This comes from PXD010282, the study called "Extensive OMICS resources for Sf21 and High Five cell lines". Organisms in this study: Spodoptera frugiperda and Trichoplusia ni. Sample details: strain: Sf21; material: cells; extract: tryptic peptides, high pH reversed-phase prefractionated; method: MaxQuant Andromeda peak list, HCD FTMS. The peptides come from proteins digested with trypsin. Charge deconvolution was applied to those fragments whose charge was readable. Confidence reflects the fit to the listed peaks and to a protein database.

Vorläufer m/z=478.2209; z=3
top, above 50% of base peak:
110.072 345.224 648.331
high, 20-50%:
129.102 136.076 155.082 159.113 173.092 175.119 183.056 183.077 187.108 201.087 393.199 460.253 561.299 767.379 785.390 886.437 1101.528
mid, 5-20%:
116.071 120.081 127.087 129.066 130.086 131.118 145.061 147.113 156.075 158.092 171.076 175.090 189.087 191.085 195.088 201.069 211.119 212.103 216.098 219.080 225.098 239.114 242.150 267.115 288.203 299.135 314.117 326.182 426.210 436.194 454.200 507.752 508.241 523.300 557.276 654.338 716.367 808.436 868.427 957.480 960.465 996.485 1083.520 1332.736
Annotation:
imm H: 110.07
int GA: 129.07
int SG: 145.06
y1-NH3: 158.09
int ST-H2O: 171.08
a2: 173.09
y1: 175.12
b2-H2O: 183.08
int ST: 189.09
int MS-CO: 191.09
int MS-H2O: 201.07
b2: 201.09
int TH-CO: 211.12
int SGA: 216.10
int MS: 219.08
int HS: 225.10
int TH: 239.11
y2: 288.20
b3-H2O: 314.12
y3: 345.22
y7^2: 393.20
y4: 460.25
y10^2: 507.75
y5: 561.30
y6: 648.33
y7-H2O: 767.38
y7: 785.39
y8-H2O: 868.43
y8: 886.44
y9: 957.48
y10-H2O: 996.49
y11-H2O: 1083.52
y11: 1101.53
Candidates: {"EAMSGATHSTN[Deamidated]GLR": "99%"}
Mods: deamidation on N11; Molecular formula: C56H93N19O23S; Monoisotopic mass: 1431.6412 Da; Precursor mass error: -0.3 ppm; Intensity explained: 67%; Cleavages seen: 12 of 13; Measured neutral mass: 1431.641 Da